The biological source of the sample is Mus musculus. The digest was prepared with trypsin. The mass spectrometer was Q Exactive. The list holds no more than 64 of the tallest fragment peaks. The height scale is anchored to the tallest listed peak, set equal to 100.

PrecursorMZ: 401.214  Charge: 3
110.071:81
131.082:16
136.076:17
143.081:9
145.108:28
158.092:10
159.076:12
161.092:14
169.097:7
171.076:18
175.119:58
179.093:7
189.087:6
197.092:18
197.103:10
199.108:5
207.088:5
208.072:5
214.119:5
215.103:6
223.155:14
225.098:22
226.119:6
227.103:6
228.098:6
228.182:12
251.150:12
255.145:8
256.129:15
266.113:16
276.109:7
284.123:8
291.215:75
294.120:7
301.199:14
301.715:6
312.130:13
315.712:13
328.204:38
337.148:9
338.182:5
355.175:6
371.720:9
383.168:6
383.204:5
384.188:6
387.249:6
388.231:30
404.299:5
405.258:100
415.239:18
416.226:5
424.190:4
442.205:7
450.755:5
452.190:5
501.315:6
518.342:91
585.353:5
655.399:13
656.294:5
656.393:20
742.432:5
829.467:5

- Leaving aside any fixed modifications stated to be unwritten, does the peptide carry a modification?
  Yes, it carries acetylation on the N-terminus and an iTRAQ 4-plex tag on K10.

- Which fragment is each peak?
  291.215 [y1 +K(+144.10)] | 405.258 [y2 +N] | 518.342 [y3 +L] | 655.399 [y4 +H] | 328.204 [y4++] | 742.432 [y5 +S] | 371.720 [y5++] | 829.467 [y6 +S] | 415.239 [y6++] | 450.755 [y7++ +A] | 215.103 [b2 +(+42.01)-AT] | 387.249 [y2-H2O] | 388.231 [y2-NH3] | 501.315 [y3-NH3] | 197.092 [b2-H2O] | 284.123 [b3-H2O] | 131.082 [internal SA-CO] | 159.076 [internal SA] | 161.092 [internal TS-CO] | 171.076 [internal TS-H2O] | 189.087 [internal TS] | 197.103 [internal SH-CO] | 207.088 [internal SH-H2O] | 223.155 [internal HL-CO] | 225.098 [internal SH] | 251.150 [internal HL] | 294.120 [internal SSH-H2O] | 312.130 [internal SSH] | 338.182 [internal SHL] | 383.168 [internal ASSH] | 110.071 [immonium H] | 145.108 [whole tag]

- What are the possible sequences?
  (+42.01)-ATSASSHLNK(+144.10)
Chance of being right: 99%
Other possibilities: none

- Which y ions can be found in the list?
  y1, y2, y3, y4, y5, y6 and y7.

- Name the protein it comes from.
  Glutamine synthetase (Glul, P15105), residues 2 to 11.